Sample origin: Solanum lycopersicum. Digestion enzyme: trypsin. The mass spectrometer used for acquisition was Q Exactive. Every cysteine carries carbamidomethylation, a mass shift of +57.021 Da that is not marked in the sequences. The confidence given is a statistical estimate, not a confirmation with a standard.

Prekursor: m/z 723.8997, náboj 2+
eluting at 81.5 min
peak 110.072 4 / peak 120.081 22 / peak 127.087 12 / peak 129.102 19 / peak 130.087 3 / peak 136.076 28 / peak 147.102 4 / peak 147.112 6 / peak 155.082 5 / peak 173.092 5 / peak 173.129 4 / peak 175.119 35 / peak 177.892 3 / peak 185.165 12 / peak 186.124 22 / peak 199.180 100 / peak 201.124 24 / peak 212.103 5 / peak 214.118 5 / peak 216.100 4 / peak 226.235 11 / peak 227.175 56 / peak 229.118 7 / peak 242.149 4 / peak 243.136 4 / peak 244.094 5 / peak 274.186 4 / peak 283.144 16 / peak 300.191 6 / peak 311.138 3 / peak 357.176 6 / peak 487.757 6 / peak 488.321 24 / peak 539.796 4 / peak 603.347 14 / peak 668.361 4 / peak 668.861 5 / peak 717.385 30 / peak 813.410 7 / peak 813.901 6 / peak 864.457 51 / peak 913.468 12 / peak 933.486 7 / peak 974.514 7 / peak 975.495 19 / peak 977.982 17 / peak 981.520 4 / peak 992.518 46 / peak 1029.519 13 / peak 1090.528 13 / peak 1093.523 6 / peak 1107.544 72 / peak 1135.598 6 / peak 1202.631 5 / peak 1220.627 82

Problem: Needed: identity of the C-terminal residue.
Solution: Arginine, written R.

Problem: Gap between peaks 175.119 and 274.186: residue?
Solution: The gap is 99.067, which matches valine (V), residue mass 99.068.

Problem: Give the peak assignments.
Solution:
175.119: y1
274.186: y2
488.321: y4
603.347: y5
717.385: y6
864.457: y7
992.518: y8
1107.544: y9
1220.627: y10
227.175: b2
974.514: y8-18
975.495: y8-17
487.757: y8-18(2+)
199.180: a2
201.124: internal LD-28
216.100: internal DQ-28
229.118: internal LD
244.094: internal DQ
357.176: internal LDQ
120.081: imm. F

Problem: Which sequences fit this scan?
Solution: LILDQFNDTLVR
Chance of being right: 99%

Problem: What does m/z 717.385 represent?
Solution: The ion y6 accounts for m/z 717.385: the last 6 residues (NDTLVR), charge 1+.

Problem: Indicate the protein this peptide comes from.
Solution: P-type Ca(2+) transporter (LOC101257236, A0A3Q7J1A8), residues 75 to 86.

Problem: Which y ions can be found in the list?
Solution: y1, y2, y4, y5, y6, y7, y8, y9 and y10.